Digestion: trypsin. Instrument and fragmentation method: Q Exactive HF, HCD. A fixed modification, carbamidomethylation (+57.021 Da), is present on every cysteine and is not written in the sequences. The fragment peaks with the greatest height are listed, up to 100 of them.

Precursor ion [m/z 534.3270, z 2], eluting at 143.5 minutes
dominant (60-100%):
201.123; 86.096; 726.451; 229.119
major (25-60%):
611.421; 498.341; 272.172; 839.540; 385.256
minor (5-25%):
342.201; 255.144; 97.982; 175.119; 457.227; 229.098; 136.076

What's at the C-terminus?
R (arginine).

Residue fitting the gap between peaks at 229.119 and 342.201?
A residue mass of 113.084, that of leucine or isoleucine (L/I), matches the observed gap of 113.082.

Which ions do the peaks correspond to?
y(1) +R at 175.119 | y(2) +P at 272.172 | y(3) +I at 385.256 | y(4) +I at 498.341 | y(5) +L at 611.421 | y(6) +D at 726.451 | y(7) +I at 839.540 | b(2) +DL at 229.119 | b(3) +I at 342.201 | b(4) +D at 457.227 | y(2)-NH3 at 255.144 | a(2) at 201.123 | immonium L/I at 86.096

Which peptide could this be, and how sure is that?
DLIDLIIPR, 99%

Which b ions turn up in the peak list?
b2, b3 and b4.